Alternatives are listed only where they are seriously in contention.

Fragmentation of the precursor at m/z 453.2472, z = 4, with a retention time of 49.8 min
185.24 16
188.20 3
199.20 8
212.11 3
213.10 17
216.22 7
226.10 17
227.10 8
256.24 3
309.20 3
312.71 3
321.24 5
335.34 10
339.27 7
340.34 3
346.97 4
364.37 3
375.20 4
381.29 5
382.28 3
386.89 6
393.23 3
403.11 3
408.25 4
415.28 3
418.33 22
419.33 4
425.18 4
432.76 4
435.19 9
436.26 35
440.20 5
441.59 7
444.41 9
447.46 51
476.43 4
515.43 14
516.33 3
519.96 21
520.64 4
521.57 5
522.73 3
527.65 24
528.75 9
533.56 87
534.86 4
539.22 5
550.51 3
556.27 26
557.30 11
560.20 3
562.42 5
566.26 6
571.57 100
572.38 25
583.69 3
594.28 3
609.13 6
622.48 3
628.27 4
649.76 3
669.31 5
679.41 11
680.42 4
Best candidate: LVGGDNLCSGRLEVLHK
Est. probability: 0.99
Modified residues: none
Intensity explained: 42%
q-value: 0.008
Observed mass: 1808.960 Da
Labelled peaks: y9²⁺ 519.96, y10²⁺ 571.57, y15³⁺ 533.56, b2 213.10, b6 556.27, b7 669.31, b7²⁺ 335.34, a2 185.24, b6 M+1 557.30

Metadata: The sample under study is from Homo sapiens. Experimental condition: method: Orbitrap Fusion Lumos, trypsin digest, CID. Cleaved with trypsin. Precursor fragmentation: CID. MS2 resolution: low (0.5 m/z tolerance).